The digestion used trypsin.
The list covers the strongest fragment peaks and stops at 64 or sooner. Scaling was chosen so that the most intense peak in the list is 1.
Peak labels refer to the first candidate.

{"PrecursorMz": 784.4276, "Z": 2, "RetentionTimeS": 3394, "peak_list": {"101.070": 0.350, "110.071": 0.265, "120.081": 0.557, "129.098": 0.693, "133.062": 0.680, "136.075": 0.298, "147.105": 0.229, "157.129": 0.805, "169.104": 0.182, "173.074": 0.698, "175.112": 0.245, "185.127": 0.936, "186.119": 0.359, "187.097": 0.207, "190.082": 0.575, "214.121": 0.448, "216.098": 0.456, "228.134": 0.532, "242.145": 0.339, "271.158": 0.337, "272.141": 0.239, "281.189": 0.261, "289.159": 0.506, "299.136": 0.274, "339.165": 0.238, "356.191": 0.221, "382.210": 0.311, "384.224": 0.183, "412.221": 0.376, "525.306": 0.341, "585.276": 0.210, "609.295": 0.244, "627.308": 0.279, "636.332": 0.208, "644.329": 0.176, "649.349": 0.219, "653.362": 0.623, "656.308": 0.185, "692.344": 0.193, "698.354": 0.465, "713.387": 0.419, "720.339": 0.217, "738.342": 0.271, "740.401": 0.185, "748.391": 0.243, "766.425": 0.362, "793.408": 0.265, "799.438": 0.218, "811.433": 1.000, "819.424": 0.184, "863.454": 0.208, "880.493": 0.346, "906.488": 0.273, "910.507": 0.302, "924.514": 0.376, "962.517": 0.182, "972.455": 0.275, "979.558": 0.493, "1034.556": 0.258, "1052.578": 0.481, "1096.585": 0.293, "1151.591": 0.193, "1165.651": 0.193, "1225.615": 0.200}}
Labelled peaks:
- imm(Q), 101.070
- y1, 133.062
- b2, 185.127
- y2, 190.082
- internal-PSN, 299.136
- internal-QLN, 356.191
- b4-H2O, 382.210
- internal-LNVG, 384.224
- internal-PSNL, 412.221
- internal-PSNLL, 525.306
- y6-NH3, 627.308
- y6, 644.329
- internal-PSNLLQ, 653.362
- b7, 698.354
- y7-NH3, 740.401
- b8-H2O, 793.408
- b8, 811.433
- b9-H2O, 906.488
- b9, 924.514
- b10-H2O, 1034.556
- b10, 1052.578
- y11-NH3, 1151.591
- b11, 1165.651
Possible peptides:
1. ALSQPSNLLQLNVGN - 99%
Modified residues: none | Elemental formula: C67H114N20O23 | Theoretical neutral mass: 1566.8366 Da | Mass error: +2.6 ppm | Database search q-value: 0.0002 | Cleavage: one end was not made by the enzyme